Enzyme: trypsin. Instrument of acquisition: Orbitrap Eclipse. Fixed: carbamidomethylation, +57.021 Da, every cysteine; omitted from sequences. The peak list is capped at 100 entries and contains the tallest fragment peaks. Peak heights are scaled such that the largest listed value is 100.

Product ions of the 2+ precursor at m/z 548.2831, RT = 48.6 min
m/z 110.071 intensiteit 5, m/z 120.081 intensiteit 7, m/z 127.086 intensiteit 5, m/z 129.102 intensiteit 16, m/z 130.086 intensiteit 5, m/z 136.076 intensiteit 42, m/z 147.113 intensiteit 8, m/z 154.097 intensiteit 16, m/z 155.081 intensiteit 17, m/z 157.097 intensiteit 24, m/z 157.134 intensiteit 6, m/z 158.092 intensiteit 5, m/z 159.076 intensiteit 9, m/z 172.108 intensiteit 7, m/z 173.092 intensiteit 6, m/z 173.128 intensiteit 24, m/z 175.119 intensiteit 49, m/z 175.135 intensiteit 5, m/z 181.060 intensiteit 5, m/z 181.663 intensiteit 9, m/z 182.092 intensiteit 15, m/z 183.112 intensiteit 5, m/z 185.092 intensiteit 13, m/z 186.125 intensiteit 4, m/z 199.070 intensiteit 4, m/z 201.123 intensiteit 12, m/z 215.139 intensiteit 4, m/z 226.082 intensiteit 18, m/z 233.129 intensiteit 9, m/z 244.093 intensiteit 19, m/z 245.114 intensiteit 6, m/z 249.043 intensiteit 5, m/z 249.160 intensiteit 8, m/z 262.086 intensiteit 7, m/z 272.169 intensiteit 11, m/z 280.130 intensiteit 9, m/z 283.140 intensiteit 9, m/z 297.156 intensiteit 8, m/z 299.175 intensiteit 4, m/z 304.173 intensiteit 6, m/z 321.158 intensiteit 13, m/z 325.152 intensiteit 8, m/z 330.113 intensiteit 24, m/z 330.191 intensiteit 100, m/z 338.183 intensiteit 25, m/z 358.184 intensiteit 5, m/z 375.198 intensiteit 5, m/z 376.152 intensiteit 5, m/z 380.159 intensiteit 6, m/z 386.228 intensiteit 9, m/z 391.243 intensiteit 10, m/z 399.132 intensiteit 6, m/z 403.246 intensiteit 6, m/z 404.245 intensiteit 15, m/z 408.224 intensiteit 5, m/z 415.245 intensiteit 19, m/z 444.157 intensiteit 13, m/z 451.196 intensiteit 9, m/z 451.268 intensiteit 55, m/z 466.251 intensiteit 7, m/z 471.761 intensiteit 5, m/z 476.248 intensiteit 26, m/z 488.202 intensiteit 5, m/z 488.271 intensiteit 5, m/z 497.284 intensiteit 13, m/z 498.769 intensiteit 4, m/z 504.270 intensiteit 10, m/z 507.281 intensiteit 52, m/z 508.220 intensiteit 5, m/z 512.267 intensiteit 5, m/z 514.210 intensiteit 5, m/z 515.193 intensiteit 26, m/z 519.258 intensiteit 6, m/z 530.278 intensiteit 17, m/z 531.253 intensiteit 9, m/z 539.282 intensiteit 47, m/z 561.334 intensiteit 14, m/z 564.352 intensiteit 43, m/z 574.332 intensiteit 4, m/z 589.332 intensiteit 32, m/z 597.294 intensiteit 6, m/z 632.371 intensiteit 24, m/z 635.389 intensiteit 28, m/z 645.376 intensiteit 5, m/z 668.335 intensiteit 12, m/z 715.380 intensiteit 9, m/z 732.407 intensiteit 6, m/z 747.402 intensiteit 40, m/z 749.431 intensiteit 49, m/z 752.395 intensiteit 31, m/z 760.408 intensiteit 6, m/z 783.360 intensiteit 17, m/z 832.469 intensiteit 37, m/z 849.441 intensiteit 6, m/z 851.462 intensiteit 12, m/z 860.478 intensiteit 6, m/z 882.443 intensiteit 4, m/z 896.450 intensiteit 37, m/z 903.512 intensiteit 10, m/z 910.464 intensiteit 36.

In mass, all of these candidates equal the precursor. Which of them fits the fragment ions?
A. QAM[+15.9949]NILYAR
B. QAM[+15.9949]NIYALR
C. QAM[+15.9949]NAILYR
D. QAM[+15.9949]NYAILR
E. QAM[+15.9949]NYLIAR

C
How many b and y ions does each candidate match? 4 for A, 4 for B, 6 for C, 4 for D and 4 for E.

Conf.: high, 99%
Fragment assignments: immonium Y (136.076), y1-NH3 (158.092), a2 (172.108), y1 (175.119), b2-H2O (182.092), b3-CH4SO (283.140), internal NAI (299.175), y2-NH3 (321.158), b3-NH3 (330.113), y2 (338.183), b4-NH3 (444.157), y3 (451.268), b5-H2O (514.210), b5-NH3 (515.193), precursor-H2O^2+ (539.282), y4 (564.352), y5 (635.389), y6-NH3 (732.407), y6 (749.431), y7-CH4SO (832.469), y8-CH4SO (903.512)
Apparently also in the isolation window: SPYDATLTAR (2+, m/z 547.78): b2 (185.092), y5 (561.334), y6 (632.371), y7 (747.402), y8 (910.464)